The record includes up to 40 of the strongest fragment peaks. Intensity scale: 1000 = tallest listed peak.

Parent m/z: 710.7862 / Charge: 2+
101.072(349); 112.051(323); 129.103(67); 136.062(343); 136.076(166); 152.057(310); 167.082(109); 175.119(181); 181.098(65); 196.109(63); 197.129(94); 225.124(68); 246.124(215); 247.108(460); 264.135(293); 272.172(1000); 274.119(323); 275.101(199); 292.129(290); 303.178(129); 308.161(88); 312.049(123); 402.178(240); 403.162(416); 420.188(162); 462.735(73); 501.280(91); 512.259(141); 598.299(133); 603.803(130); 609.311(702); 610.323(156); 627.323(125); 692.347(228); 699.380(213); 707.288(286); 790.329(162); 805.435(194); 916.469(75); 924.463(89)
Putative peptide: QYQIT(ph)PGNS(ph)PR
Confidence: almost certain
Modified residues: phosphorylation on T5 and phosphorylation on S9
Calculated monoisotopic mass: 1419.5585 Da
Backbone bonds with an ion: 5 of 10
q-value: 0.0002
Protein's organism: Neurospora crassa
Precursor neutral mass: 1419.558 Da
Marked peaks:
101.072(349) a1; 112.051(323) unassigned; 129.103(67) unassigned; 136.062(343) unassigned; 136.076(166) imm. Y; 152.057(310) unassigned; 167.082(109) unassigned; 175.119(181) y1; 181.098(65) unassigned; 196.109(63) unassigned; 197.129(94) unassigned; 225.124(68) unassigned; 246.124(215) unassigned; 247.108(460) unassigned; 264.135(293) a2; 272.172(1000) y2; 274.119(323) b2-18; 275.101(199) b2-17; 292.129(290) b2; 303.178(129) unassigned; 308.161(88) unassigned; 312.049(123) unassigned; 402.178(240) b3-18; 403.162(416) b3-17; 420.188(162) b3; 462.735(73) unassigned; 501.280(91) unassigned; 512.259(141) y5-98; 598.299(133) unassigned; 603.803(130) unassigned; 609.311(702) y6-98; 610.323(156) unassigned; 627.323(125) unassigned; 692.347(228) unassigned; 699.380(213) unassigned; 707.288(286) y6; 790.329(162) y7-98; 805.435(194) unassigned; 916.469(75) unassigned; 924.463(89) unassigned

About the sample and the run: Organism(s): Neurospora crassa. Sample details: strain: FGSC 2489; genotype: wild type; medium: Vogel's salts, pre-grown on 2% sucrose; treatment: D-galacturonic acid + L-rhamnose; dose: 1 mM each; time: 2 minute; extract: IMAC phosphopeptide enrichment. The peptides result from digestion with trypsin. The mass spectrometer was Q Exactive.